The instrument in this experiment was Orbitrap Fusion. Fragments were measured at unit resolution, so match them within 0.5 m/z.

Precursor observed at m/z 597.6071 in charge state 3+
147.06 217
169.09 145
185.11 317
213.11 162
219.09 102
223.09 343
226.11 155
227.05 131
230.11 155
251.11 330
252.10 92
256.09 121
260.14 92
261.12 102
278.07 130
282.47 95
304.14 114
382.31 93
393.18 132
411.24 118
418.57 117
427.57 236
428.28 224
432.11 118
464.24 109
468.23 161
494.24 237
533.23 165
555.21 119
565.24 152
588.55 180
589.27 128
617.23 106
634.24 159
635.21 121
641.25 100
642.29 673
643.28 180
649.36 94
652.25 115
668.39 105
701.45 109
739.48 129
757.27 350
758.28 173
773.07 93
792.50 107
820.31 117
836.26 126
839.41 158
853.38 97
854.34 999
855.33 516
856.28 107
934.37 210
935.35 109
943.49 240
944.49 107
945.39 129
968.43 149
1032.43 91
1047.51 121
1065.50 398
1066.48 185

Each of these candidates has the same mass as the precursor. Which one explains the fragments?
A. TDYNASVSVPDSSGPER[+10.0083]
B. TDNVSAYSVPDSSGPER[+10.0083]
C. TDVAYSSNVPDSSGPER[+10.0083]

A fits best. How many b and y ions does each candidate match? 13 for A, 10 for B and 9 for C.

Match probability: 0.99
Annotated peaks:
- 185.11: y1
- 393.18: y3-H2O
- 411.24: y3
- 468.23: y4
- 494.24: b4
- 555.21: y5
- 565.24: b5
- 634.24: b6-H2O
- 642.29: y6
- 643.28: y6 isotope
- 649.36: y13 2+
- 652.25: b6
- 739.48: b15 2+
- 757.27: y7
- 758.28: y7 isotope
- 820.31: b8-H2O
- 854.34: y8
- 855.33: y8 isotope